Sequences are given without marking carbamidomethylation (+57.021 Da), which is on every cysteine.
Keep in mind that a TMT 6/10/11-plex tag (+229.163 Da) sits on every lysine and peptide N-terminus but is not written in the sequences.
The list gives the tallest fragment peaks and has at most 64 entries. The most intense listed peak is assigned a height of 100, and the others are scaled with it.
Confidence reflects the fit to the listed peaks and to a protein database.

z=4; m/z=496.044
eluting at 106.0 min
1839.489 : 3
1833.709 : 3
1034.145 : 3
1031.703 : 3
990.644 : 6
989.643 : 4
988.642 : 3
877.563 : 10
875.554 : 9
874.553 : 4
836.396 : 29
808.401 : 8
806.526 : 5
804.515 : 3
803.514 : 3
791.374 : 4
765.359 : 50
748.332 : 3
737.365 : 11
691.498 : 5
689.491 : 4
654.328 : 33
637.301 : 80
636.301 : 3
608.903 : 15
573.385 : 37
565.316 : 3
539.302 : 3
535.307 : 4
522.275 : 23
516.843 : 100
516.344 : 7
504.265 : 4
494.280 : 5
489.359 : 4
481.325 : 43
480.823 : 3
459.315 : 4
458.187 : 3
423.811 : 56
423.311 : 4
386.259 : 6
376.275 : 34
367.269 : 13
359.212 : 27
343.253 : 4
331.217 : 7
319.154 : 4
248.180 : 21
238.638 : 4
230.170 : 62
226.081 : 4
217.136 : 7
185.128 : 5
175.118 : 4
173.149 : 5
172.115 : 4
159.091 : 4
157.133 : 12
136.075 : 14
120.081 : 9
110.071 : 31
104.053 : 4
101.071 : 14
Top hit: EYDQALADLKK [firm, 99%]
Modified residues: only the fixed ones; Molecular formula: C81[13C]12H152N17[15N]3O26; Intensity explained: 72%; Bond coverage: 10 of 10; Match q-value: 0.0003; Measured neutral mass: 1980.147 Da; Order taken from the database: none
Assignments: imm(Q) = 101.071, imm(Y) = 136.075, AL-CO internal = 157.133, AL internal = 185.128, intact tag = 230.170, a1 = 331.217, b1 = 359.212, y2++ = 367.269, y1 = 376.275, y3++ = 423.811, y4++ = 481.325, a2 = 494.280, b2-H2O = 504.265, y5++ = 516.843, b2 = 522.275, y6++ = 573.385, y7++ = 608.903, b3 = 637.301, a4 = 737.365, b4-NH3 = 748.332, b4 = 765.359, a5 = 808.401, b5 = 836.396

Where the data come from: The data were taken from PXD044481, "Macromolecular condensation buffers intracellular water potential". The sample was taken from Mus musculus. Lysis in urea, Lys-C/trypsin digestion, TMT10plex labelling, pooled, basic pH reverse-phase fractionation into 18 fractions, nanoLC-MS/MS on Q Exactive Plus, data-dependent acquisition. The sample: material: primary lung fibroblasts; tmt channels: control, hypoosmotic, hyperosmotic, low temperature, high temperature (duplicates) mixed in one run. Digest: trypsin. Dissociation method: HCD.